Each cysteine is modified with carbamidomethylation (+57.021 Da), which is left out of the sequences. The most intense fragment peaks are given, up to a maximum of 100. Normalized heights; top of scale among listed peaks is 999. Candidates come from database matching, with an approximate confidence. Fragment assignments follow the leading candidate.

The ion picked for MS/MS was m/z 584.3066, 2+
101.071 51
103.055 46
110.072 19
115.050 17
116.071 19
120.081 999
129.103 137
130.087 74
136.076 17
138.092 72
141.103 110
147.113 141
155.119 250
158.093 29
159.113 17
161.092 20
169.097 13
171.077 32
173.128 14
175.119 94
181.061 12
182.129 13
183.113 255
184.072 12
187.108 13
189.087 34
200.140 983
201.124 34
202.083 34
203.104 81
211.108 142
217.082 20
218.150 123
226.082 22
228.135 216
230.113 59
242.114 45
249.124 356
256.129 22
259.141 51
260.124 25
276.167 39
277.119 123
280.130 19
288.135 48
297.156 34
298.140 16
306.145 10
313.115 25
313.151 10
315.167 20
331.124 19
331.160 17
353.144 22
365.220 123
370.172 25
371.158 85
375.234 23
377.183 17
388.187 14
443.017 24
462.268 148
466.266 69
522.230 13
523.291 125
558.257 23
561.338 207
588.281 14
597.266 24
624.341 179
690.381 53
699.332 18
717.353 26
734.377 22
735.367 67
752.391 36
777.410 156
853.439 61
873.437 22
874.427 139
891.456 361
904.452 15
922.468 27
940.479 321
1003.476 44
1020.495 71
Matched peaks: 147.113 -> y1+ +K; 218.150 -> y2+ +A; 365.220 -> y3+ +F; 466.266 -> y4+ +T; 523.291 -> y5+ +G; 624.341 -> y6+ +T; 752.391 -> y7+ +Q; 853.439 -> y8+ +T; 940.479 -> y9+ +S; 228.135 -> b2+ +NL; 315.167 -> b3+ +S; 129.103 -> y1-H2O+; 130.087 -> y1-NH3+; 201.124 -> y2-NH3+; 734.377 -> y7-H2O+; 735.367 -> y7-NH3+; 922.468 -> y9-H2O+; 211.108 -> b2-NH3+; 297.156 -> b3-H2O+; 298.140 -> b3-NH3+; 1003.476 -> b10-H2O+; 200.140 -> a2+; 161.092 -> internal ST-CO; 171.077 -> internal ST-H2O; 189.087 -> internal ST; 230.113 -> internal TQ; 242.114 -> internal TGT-H2O; 249.124 -> internal TF; 260.124 -> internal TGT; 288.135 -> internal GTF-H2O; 306.145 -> internal GTF; 313.151 -> internal TQT-H2O; 331.160 -> internal TQT; 377.183 -> internal GTFA; 101.071 -> immonium Q; 120.081 -> immonium F
Top hit: NLSTQTGTFAK
P(correct): 0.99
PTMs: none
Precursor error: +4.7 ppm
Share of listed intensity explained: 61%
Bonds covered: 9 of 10
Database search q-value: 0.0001
Source protein: Methyl-accepting transducer domain-containing protein (HMPREF9195_00142, A0AA87NV31)
Residues: 167-177
Observed mass: 1166.599 Da
Order not fixed by the main ion series: N1-L2
Likely also present: FENSEVSVTR (2+, m/z 584.29): 175.119 -> y1+; 276.167 -> y2+; 277.119 -> b2+; 375.234 -> y3+; 462.268 -> y4+; 561.338 -> y5+; 690.381 -> y6+; 777.410 -> y7+; 891.456 -> y8+; 1020.495 -> y9+

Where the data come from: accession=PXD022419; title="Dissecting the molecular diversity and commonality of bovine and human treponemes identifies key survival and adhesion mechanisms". Recorded for this sample: organism: Treponema sp. T19; material: cell pellet. Protease used: trypsin. Data acquired on Q Exactive.